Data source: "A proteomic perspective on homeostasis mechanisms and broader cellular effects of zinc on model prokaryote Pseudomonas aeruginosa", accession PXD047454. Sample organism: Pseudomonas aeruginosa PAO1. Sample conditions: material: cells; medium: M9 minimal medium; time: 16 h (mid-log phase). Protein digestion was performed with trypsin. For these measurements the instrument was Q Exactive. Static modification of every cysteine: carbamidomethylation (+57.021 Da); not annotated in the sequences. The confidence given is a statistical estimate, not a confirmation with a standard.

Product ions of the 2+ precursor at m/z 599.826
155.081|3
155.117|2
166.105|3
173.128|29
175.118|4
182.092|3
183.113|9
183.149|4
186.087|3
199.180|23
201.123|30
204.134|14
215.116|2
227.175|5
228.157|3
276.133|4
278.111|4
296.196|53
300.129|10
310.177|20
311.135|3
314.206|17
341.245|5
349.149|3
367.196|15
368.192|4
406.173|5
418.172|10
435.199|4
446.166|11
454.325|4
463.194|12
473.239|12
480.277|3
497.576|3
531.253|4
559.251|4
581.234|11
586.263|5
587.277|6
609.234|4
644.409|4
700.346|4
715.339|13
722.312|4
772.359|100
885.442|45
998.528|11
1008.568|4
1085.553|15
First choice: LSLLGGANYYK
Reliability: 99%
Mods: none; Elemental formula: C56H87N13O16; Share of listed intensity explained: 72%; Backbone bonds with an ion: 8 of 10; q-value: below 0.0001; Organism: Pseudomonas aeruginosa; Observed mass: 1197.637 Da
Peak assignments:
a2	173.128
b2-H2O	183.113
int AN	186.087
int LL-CO	199.180
b2	201.123
int LL	227.175
int NY	278.111
b3-H2O	296.196
int GGAN	300.129
y2	310.177
b3	314.206
int ANY	349.149
int GANY	406.173
y3	473.239
y4	587.277
y6	715.339
y7	772.359
y8	885.442
y9	998.528
y10	1085.553